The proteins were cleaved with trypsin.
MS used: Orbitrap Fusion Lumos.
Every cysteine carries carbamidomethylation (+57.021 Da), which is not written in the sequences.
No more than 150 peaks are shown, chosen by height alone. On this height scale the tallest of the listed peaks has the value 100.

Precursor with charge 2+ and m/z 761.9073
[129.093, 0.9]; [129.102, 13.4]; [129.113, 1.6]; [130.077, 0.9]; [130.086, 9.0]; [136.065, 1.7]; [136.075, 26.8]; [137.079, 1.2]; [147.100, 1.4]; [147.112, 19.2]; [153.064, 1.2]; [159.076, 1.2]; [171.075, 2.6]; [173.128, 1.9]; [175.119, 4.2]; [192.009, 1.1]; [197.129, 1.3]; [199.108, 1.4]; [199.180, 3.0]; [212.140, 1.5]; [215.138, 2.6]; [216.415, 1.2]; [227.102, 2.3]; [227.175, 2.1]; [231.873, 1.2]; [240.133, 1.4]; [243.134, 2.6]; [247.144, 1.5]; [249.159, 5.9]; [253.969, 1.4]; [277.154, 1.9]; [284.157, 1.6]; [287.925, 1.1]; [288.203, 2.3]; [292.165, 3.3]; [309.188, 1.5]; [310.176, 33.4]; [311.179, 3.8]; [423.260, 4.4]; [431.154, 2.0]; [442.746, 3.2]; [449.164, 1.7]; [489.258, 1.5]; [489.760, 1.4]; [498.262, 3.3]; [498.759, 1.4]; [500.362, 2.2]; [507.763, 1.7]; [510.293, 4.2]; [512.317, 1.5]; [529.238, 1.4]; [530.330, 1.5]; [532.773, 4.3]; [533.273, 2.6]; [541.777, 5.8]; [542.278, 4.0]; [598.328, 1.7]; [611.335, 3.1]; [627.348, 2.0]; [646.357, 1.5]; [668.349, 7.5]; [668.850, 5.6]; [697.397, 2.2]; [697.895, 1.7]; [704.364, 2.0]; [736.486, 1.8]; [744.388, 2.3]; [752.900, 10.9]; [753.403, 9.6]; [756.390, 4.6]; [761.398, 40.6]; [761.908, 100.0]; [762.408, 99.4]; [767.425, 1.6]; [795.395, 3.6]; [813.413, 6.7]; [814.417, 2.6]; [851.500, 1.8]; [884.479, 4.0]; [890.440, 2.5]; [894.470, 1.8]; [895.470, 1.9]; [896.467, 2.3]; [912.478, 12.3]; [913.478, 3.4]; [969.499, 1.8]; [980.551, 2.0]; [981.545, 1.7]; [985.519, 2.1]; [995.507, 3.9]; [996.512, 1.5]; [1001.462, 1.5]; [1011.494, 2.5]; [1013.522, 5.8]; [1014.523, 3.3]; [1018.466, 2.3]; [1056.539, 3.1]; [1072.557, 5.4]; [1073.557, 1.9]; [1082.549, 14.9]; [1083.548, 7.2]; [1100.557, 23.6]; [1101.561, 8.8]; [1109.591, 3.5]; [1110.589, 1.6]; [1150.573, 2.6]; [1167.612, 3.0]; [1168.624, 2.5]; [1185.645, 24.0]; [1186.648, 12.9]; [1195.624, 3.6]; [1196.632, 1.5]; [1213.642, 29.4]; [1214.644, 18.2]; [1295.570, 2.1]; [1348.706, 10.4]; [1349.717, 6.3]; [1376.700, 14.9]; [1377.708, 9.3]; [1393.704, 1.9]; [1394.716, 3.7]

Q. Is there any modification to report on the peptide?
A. The answer is no.

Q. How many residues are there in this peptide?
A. A total of 13 residues.

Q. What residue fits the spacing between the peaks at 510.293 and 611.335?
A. With a residue mass of 101.048, threonine (T) matches the gap of 101.042.

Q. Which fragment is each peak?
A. {"129.102": "y1-H2O", "129.113": "R immonium", "130.086": "y1-NH3", "136.075": "Y immonium", "137.079": "Y immonium M+1", "147.112": "y1", "199.180": "internal-LI-CO", "215.138": "a2", "227.175": "internal-LI", "243.134": "b2", "249.159": "internal-LY-CO", "277.154": "internal-LY", "292.165": "y2-H2O", "310.176": "y2", "311.179": "y2 M+1", "423.260": "y3", "498.262": "b9-H2O^2", "498.759": "b9-H2O^2 M+1", "510.293": "y4", "512.317": "b4", "541.777": "b10-H2O^2", "542.278": "b10-H2O^2 M+1", "598.328": "b11-H2O^2", "611.335": "y5", "627.348": "b5", "697.397": "y12^2", "697.895": "y12^2 M+1", "752.900": "p-H2O^2", "753.403": "p-H2O^2 M+1", "756.390": "b6", "761.908": "p^2", "762.408": "p^2 M+1", "767.425": "y7", "795.395": "b7-H2O", "813.413": "b7", "814.417": "b7 M+1", "884.479": "a8", "894.470": "b8-H2O", "895.470": "b8-H2O M+1", "896.467": "y8", "912.478": "b8", "913.478": "b8 M+1", "995.507": "b9-H2O", "996.512": "b9-H2O M+1", "1011.494": "y9", "1013.522": "b9", "1014.523": "b9 M+1", "1072.557": "a10", "1073.557": "a10 M+1", "1082.549": "b10-H2O", "1083.548": "b10-H2O M+1", "1100.557": "b10", "1101.561": "b10 M+1", "1150.573": "y10-NH3", "1167.612": "y10", "1168.624": "y10 M+1", "1185.645": "a11", "1186.648": "a11 M+1", "1195.624": "b11-H2O", "1196.632": "b11-H2O M+1", "1213.642": "b11", "1214.644": "b11 M+1", "1348.706": "a12", "1349.717": "a12 M+1", "1376.700": "b12", "1377.708": "b12 M+1"}

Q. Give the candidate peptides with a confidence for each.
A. ELIRDEGVTSLYK
Est. probability: 99%
Also possible: n/a

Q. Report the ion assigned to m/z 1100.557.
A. m/z 1100.557: b10, the first 10 residues (ELIRDEGVTS), charge 1+.

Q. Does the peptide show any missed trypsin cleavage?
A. 1 (after R4).

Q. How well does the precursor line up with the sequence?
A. Using the theoretical m/z of 761.9092, one obtains an error of -2.5 ppm.